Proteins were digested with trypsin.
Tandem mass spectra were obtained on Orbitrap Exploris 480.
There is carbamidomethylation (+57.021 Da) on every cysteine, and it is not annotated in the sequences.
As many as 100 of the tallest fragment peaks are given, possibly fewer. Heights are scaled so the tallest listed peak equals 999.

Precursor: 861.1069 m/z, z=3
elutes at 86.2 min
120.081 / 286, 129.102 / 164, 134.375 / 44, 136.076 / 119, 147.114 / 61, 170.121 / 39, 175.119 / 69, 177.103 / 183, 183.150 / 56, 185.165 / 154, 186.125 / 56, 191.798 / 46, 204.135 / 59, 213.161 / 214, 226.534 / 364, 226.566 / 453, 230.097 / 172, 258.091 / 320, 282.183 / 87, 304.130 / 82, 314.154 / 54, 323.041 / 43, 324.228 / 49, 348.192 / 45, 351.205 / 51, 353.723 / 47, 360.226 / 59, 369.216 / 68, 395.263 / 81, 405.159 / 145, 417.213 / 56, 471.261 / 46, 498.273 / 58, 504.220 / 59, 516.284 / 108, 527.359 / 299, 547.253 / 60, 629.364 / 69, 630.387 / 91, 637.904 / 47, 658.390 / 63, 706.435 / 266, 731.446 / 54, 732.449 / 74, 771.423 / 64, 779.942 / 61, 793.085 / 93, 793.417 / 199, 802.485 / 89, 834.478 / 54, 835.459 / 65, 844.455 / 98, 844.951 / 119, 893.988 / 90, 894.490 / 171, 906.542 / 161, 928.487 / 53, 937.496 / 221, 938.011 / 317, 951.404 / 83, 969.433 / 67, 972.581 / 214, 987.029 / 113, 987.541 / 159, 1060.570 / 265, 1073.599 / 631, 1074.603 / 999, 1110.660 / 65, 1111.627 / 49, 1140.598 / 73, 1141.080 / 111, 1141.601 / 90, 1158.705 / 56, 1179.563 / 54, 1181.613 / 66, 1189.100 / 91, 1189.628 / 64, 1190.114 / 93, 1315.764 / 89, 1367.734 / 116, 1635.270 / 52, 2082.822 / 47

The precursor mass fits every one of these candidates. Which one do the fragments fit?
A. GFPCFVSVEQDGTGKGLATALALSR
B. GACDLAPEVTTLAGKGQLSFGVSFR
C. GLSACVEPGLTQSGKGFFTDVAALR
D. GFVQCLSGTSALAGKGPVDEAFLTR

Option A: GFPCFVSVEQDGTGKGLATALALSR. Totals of matched b and y ions: 15 for A, 1 for B, 1 for C and 2 for D.

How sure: secure, 99%
Fragment assignments: imm(F) (120.08); y1 (175.12); a2 (177.10); int. FPC (405.16); y6 (630.39); y14^2 (658.39); y7 (731.45); y16-NH3^2 (771.42); y16^2 (779.94); y8 (802.49); y17-H2O^2 (835.46); y17^2 (844.46); y17^2+i (844.95); y18^2 (893.99); y18^2+i (894.49); y19-H2O^2 (928.49); y19^2 (937.50); y10 (972.58); y20^2 (987.03); y21^2 (1060.57); y22^2 (1140.60); y23^2 (1189.10); y14 (1315.76)